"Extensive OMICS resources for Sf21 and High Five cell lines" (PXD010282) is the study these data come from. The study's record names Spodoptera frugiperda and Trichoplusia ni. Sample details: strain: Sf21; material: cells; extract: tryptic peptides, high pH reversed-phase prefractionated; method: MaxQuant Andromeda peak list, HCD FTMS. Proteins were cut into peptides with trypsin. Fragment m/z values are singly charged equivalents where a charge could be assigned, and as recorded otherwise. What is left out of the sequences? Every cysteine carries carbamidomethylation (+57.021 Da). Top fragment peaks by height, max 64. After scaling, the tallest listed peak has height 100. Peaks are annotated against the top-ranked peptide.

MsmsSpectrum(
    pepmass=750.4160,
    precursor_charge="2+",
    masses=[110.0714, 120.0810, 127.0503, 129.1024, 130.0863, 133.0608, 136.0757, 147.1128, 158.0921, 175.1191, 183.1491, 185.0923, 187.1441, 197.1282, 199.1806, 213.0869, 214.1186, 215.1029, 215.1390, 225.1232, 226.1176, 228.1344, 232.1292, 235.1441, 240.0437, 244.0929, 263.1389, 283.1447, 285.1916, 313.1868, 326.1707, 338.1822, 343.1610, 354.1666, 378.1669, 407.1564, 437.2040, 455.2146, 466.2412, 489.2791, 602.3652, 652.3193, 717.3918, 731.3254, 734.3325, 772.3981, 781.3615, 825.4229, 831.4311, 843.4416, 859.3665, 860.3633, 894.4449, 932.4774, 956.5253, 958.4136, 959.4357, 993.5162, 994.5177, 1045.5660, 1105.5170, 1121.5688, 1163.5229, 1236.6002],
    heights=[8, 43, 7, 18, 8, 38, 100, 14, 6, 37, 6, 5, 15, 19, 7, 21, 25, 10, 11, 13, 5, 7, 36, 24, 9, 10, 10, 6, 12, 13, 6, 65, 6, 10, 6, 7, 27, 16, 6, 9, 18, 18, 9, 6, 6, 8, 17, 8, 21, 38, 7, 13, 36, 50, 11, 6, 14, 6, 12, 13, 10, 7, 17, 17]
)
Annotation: 133.0608 -> y1, 232.1292 -> y2, 772.3981 -> b8, 843.4416 -> b9, 956.5253 -> b10, 214.1186 -> y2-H2O, 215.1029 -> y2-NH3, 313.1868 -> y3-H2O, 825.4229 -> b9-H2O
First choice: IGQM(+15.99)GLGVALVGGVVN
Chance of being right: 85%
Runners-up: -
Mods: oxidation on M4
Elemental formula: C65H114N18O20S
Calculated monoisotopic mass: 1498.8177 Da
Mass error: -0.2 ppm
Cleavages seen: 5 of 15